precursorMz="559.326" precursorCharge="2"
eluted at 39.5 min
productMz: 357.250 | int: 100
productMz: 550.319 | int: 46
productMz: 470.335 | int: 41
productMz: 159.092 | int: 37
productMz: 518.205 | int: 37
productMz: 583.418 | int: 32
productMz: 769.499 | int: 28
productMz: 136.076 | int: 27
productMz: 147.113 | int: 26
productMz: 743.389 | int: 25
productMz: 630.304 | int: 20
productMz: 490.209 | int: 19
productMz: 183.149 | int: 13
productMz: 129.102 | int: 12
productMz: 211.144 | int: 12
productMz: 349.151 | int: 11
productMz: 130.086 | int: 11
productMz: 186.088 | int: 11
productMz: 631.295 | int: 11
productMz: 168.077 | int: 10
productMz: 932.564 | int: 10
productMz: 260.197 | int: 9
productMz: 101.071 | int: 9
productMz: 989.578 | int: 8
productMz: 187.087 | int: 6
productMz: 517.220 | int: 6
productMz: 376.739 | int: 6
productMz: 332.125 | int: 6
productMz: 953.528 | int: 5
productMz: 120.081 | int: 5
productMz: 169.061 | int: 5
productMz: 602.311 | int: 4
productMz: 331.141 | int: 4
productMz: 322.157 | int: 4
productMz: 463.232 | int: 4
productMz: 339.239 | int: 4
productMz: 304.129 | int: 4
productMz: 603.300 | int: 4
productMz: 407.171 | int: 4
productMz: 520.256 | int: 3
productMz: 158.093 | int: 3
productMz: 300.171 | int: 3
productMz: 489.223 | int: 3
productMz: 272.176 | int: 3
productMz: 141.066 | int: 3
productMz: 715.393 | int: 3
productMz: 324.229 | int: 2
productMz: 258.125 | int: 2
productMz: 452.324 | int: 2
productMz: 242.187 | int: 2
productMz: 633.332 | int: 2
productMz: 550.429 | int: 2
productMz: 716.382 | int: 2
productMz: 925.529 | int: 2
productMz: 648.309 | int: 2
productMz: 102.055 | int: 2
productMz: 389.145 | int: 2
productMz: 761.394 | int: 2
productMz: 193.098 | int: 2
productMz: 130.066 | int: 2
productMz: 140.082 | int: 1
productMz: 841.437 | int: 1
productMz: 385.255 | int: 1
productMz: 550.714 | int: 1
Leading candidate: QGYWLLPLK (confident)
Formula: C56H84N12O12
Monoisotopic mass: 1116.6332 Da
Share of listed intensity explained: 88%
Bonds covered: 8 of 8
Protein: Conserved archaeal protein (MMP0141, Q6M0X7)
Protein positions: 180-188
Peptide ends: one end was not made by the enzyme
Order not fixed by the main ion series: none
Annotation: 357.250 y3 | 550.319 parent-H2O^2 | 470.335 y4 | 159.092 imm. W | 518.205 b4-NH3 | 583.418 y5 | 769.499 y6 | 136.076 imm. Y | 147.113 y1 | 743.389 b6-H2O | 630.304 b5-H2O | 183.149 internal-LP-CO | 129.102 y1-H2O | 211.144 internal-LP | 349.151 b3 | 130.086 y1-NH3 | 186.088 b2 | 168.077 b2-H2O | 932.564 y7 | 260.197 y2 | 101.071 a1 | 989.578 y8 | 517.220 b4-H2O | 376.739 y6-NH3^2 | 332.125 b3-NH3 | 953.528 b8-H2O | 169.061 b2-NH3 | 331.141 b3-H2O | 463.232 internal-YWL | 339.239 y3-H2O | 407.171 internal-GYW | 520.256 internal-GYWL | 158.093 a2 | 300.171 internal-WL | 272.176 internal-WL-CO | 324.229 internal-LLP | 452.324 y4-H2O | 242.187 y2-H2O | 648.309 b5 | 761.394 b6 | 385.255 y6^2

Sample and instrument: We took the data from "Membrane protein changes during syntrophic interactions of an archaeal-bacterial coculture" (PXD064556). The study's record names Nitratidesulfovibrio vulgaris str. Hildenborough and Methanococcus maripaludis S2. Conditions of this sample: treatment: monoculture; material: whole cells; medium: CCMA medium, anaerobic, 37 °C; time: stationary phase. Protein cleavage by trypsin. Fragmentation: HCD; instrument: Orbitrap Exploris 480.